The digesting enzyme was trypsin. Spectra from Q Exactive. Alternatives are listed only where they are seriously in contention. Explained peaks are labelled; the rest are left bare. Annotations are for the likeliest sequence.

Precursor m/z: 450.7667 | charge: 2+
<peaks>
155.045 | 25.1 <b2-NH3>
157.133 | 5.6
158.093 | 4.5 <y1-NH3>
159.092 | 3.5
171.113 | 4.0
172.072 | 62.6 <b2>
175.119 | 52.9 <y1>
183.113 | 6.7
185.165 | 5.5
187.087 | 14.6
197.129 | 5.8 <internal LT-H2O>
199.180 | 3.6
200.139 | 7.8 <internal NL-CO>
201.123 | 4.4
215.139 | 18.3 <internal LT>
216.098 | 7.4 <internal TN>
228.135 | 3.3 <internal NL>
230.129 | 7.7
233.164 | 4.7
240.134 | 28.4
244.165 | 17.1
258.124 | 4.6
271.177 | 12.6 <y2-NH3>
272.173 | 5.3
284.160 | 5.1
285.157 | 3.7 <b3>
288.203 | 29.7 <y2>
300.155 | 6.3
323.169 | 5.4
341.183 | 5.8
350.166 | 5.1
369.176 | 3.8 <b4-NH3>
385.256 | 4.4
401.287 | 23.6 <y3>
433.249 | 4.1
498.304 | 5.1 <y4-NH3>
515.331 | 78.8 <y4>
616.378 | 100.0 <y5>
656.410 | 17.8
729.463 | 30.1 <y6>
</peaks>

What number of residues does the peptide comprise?
Its length is 8 residues.

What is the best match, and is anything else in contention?
#1 GNLTNIIR | firm